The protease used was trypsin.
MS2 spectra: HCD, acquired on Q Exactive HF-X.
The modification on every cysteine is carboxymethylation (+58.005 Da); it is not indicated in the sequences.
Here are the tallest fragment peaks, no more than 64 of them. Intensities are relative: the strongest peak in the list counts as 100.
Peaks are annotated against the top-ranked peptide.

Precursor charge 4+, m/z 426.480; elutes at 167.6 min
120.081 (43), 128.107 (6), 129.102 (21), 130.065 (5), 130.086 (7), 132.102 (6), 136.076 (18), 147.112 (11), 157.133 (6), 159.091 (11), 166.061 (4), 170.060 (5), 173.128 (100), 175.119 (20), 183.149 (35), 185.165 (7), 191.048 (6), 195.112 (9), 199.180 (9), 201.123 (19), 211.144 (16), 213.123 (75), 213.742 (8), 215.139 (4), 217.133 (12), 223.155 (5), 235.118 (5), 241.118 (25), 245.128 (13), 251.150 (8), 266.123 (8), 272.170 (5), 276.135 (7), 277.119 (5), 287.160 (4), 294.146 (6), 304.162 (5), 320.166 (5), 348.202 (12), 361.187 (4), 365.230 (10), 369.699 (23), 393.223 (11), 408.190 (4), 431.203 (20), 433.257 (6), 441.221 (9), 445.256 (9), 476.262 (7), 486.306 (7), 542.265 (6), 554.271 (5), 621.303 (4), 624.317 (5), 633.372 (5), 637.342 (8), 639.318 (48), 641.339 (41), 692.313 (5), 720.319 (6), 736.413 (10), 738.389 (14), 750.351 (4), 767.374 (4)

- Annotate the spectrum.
  175.119 -> y1 +R | 304.162 -> y2 +E | 441.221 -> y3 +H | 542.265 -> y4 +T | 639.318 -> y5 +P | 320.166 -> y5^2 | 767.374 -> y6 +Q | 624.317 -> y10^2 | 201.123 -> b2 +SL | 621.303 -> y5-H2O | 750.351 -> y6-NH3 | 173.128 -> a2 | 348.202 -> internal LHP | 393.223 -> internal AALH | 120.081 -> immonium F

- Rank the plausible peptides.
  SLAALHPFVQPTHER
Estimated confidence: 0.99

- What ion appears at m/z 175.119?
  Ion y1 is the peak at m/z 175.119: the last residue (R), charge 1+.